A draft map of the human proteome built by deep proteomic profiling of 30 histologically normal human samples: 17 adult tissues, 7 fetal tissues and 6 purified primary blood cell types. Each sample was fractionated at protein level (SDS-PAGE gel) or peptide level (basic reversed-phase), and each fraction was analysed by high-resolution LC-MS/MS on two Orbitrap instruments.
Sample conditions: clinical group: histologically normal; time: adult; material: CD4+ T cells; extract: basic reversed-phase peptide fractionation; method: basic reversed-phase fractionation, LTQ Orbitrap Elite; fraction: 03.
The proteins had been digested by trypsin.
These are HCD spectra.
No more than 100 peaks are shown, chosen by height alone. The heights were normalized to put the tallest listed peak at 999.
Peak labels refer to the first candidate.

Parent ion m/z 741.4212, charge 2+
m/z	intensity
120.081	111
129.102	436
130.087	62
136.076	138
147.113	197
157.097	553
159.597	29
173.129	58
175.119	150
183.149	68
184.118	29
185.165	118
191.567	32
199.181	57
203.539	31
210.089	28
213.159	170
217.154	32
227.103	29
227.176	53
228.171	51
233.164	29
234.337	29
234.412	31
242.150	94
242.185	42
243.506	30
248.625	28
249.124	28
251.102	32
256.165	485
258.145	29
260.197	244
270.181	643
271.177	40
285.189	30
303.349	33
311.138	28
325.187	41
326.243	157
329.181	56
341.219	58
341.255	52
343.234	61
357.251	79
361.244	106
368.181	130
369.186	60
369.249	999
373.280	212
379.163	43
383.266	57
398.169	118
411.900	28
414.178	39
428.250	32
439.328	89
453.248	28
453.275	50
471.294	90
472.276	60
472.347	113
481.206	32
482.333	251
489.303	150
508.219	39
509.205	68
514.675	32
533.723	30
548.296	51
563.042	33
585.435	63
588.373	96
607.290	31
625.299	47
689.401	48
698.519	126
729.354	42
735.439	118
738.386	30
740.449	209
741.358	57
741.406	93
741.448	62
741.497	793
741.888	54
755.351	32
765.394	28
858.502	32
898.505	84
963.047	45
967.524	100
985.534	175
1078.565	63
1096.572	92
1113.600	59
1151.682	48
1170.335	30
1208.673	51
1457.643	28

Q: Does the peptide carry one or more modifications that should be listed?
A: Yes, the peptide carries carbamylation on the N-terminus.

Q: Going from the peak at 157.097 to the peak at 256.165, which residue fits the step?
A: The peaks are 99.068 apart, matching valine (V) with residue mass 99.068.

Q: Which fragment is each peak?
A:
* 120.081 = imm. F
* 129.102 = a(1)
* 130.087 = y(1)-NH3
* 136.076 = imm. Y
* 147.113 = y(1)
* 157.097 = b(1)
* 185.165 = internal-VI-CO
* 213.159 = internal-VI
* 228.171 = a(2)
* 242.150 = internal-IQ
* 242.185 = y(2)-H2O
* 251.102 = internal-SY
* 256.165 = b(2)
* 260.197 = y(2)
* 311.138 = internal-YF
* 329.181 = internal-IQS
* 341.219 = internal-VIQ
* 341.255 = a(3)
* 343.234 = y(3)-H2O
* 361.244 = y(3)
* 369.249 = b(3)
* 379.163 = internal-QSY
* 398.169 = internal-SYF
* 428.250 = internal-VIQS
* 471.294 = y(4)-H2O
* 472.276 = y(4)-NH3
* 489.303 = y(4)
* 548.296 = y(9)-H2O^2
* 588.373 = y(5)
* 735.439 = y(6)
* 898.505 = y(7)
* 967.524 = y(8)-H2O
* 985.534 = y(8)
* 1096.572 = y(9)-NH3
* 1113.600 = y(9)
* 1208.673 = y(10)-H2O

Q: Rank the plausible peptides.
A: [+43.0058]-LVIQSYFVQTLK
Reliability: high

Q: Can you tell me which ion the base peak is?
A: m/z 369.249 corresponds to b(3), i.e. the first 3 residues (LVI), charge 1+.

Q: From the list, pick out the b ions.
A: b1, b2 and b3.

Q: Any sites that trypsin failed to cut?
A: There are none.